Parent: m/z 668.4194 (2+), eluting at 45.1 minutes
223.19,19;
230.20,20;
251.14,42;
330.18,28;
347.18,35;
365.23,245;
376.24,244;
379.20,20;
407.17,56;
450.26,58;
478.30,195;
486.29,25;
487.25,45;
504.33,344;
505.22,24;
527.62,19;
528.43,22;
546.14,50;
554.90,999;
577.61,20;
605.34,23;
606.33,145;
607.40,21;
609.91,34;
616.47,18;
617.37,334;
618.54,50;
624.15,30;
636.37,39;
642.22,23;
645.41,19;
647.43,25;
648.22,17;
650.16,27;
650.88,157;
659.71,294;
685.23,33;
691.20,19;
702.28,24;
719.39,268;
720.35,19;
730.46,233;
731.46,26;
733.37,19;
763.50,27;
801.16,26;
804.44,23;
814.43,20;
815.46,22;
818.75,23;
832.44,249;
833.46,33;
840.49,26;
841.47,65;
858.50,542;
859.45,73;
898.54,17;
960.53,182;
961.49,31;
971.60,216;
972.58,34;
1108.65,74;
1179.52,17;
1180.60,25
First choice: VQHIQLLQK[+229.1629]
Est. probability: 99%
Not ruled out: none in contention
Precursor error: +0.4 ppm
Matched intensity: 85%
Cleavages seen: 7 of 8
Protein: Fibrinogen alpha chain (FGA, P02671)
Residues: 149-157
Taxon: Homo sapiens
Neutral mass: 1334.824 Da
Stretches of unproven order: V1-Q2
Identified fragments: y1 (376.24) | y2 (504.33) | y3 (617.37) | y4 (730.46) | y5 (858.50) | y6 (971.60) | y7 (1108.65) | y7 2+ (554.90) | b3 (365.23) | b4 (478.30) | b5 (606.33) | b6 (719.39) | b7 (832.44) | b8 (960.53) | y2-NH3 (487.25) | y5-H2O (840.49) | y5-NH3 (841.47) | b3-H2O (347.18) | b6-NH3 (702.28) | b7-H2O (814.43) | b7-NH3 (815.46) | a4 (450.26) | a7 (804.44) | p-H2O 2+ (659.71) | y2 M+1 (505.22) | b5 M+1 (607.40) | y3 M+1 (618.54) | b6 M+1 (720.35) | y4 M+1 (731.46) | b7 M+1 (833.46) | y5 M+1 (859.45) | b8 M+1 (961.49) | y6 M+1 (972.58)

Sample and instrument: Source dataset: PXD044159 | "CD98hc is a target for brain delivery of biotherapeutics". Taxon: Homo sapiens. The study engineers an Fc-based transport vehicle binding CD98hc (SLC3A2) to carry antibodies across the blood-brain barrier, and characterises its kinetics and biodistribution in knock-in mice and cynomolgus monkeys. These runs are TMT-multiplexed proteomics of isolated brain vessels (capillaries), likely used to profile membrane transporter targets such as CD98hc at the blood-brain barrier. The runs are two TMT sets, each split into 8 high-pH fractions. The peptides come from proteins digested with trypsin. Acquisition: CID on Orbitrap Fusion. MS2 resolution: low (0.5 m/z tolerance).